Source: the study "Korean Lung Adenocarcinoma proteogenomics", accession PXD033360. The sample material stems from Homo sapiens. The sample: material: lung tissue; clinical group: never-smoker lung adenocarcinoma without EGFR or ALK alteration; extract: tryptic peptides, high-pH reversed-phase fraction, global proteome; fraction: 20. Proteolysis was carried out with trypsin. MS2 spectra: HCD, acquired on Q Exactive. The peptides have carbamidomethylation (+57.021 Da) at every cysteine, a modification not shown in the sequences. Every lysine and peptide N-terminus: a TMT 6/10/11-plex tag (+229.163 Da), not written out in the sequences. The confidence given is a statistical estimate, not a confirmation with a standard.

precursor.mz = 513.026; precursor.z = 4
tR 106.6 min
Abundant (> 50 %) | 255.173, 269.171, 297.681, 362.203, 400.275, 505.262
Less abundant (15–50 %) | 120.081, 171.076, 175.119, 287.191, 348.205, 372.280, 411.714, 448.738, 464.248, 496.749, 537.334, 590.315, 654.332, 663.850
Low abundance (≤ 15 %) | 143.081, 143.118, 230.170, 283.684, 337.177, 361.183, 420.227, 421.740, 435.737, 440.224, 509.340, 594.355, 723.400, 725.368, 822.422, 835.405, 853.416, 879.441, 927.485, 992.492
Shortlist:
- GLHGEFGLP(ox)GPAGPRGER	0.90
Elemental formula: C87[13C]4H142N27[15N]O26
Calculated monoisotopic mass: 2048.0755 Da
Intensity explained: 87%
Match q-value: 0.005
Source protein: Collagen alpha-2(I) chain (COL1A2, P08123)
Fragment matches:
y1: 175.119
y3: 361.183
y8^2: 420.227
y9^2: 448.738
y10^2: 505.262
y10^3: 337.177
y12^2: 590.315
y13^2: 663.850
b1: 287.191
b2: 400.275
b3: 537.334
b3^2: 269.171
b4: 594.355
b4^2: 297.681
b5: 723.400
b5^2: 362.203
b6^2: 435.737
b7: 927.485
b7^2: 464.248
y6-NH3: 654.332
y7-NH3: 725.368
y8-NH3: 822.422
y8-NH3^2: 411.714
y9-NH3: 879.441
y9-NH3^2: 440.224
y10-NH3: 992.492
y10-NH3^2: 496.749
a2: 372.280
a3: 509.340
int(P(ox)G-CO): 143.081
int(P(ox)G): 171.076
immonium F: 120.081
tag ion: 230.170